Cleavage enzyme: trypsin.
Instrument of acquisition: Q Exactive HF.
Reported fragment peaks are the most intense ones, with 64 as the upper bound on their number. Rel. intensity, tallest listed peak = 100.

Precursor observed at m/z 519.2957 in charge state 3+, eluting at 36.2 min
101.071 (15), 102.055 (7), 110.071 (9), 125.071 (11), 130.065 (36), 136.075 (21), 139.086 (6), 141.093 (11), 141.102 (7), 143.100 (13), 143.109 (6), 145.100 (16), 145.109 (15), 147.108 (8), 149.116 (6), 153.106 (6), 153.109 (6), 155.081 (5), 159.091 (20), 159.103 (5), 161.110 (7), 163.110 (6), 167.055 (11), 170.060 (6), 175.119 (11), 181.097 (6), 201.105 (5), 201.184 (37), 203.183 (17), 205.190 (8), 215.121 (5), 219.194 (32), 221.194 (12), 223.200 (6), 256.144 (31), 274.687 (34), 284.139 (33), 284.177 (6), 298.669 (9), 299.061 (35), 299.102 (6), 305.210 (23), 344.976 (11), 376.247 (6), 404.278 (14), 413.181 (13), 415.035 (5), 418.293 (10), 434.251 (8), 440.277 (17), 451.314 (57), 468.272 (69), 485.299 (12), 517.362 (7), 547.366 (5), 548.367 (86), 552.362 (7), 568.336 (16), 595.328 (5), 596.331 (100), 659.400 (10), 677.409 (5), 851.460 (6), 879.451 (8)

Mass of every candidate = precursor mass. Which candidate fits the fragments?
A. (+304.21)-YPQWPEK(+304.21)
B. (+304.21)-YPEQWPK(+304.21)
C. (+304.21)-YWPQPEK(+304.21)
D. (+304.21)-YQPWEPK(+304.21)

(+304.21)-YQPWEPK(+304.21), option D. Totals of matched b and y ions: 4 for A, 4 for B, 4 for C and 6 for D.

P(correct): 0.99
Interpreted peaks:
451.31  y1
548.37  y2
274.69  y2++
677.41  y3
468.27  b1
596.33  b2
659.40  y3-H2O
440.28  a1
568.34  a2
256.14  internal-PW-CO
284.14  internal-PW
413.18  internal-PWE
101.07  Imm-Q
102.06  Imm-E
136.08  Imm-Y
159.09  Imm-W
305.21  intact tag